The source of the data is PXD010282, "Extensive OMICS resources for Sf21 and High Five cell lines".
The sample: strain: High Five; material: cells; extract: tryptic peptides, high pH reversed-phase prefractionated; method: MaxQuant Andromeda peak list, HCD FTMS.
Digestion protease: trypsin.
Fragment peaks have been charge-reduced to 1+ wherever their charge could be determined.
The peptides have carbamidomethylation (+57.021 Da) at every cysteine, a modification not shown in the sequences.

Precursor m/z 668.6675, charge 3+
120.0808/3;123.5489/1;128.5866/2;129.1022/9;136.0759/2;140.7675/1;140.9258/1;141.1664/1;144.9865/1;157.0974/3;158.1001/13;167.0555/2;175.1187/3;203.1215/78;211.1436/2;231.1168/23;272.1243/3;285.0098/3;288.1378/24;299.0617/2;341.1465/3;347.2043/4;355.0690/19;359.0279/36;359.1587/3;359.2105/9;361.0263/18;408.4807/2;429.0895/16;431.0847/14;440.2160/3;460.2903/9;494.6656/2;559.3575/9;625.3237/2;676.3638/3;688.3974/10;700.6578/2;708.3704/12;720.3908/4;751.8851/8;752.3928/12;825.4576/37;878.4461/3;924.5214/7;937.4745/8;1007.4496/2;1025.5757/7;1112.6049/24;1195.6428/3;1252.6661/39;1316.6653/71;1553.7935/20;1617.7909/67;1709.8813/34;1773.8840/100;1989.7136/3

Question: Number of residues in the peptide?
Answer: 19 residues in total.

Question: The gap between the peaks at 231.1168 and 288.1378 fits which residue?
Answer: Between the peaks lies a gap of 57.0210, matching glycine (G), for which the residue mass is 57.0215.

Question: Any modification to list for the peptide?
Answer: Yes. Modification entry: oxidation on M9.

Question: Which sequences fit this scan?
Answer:
  MVGVDSVGM(+15.99)STVHEVITAR (firm)

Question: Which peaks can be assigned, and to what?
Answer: 1773.8840: y17, 203.1215: a2, 1316.6653: y12, 1617.7909: y15, 1252.6661: y12-CH4SO, 825.4576: y7, 1709.8813: y17-CH4SO, 288.1378: b3, 1112.6049: y10, 231.1168: b2, 1553.7935: y15-CH4SO, 752.3928: y14 2+ isotope, 708.3704: y13 2+, 688.3974: y6, 460.2903: y4, 559.3575: y5, 129.1022: internal-VG-CO, 751.8851: y14 2+, 924.5214: y8, 1025.5757: y9, 347.2043: y3, 878.4461: y17-H2O 2+, 359.1587: internal-GVDS, 175.1187: y1, 157.0974: internal-VG, 1195.6428: y11-CH4SO, 272.1243: internal-GVD

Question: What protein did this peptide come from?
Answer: Purine nucleoside phosphorylase (LOC113496055, A0A7E5VS26, Trichoplusia ni), residues 252 to 270.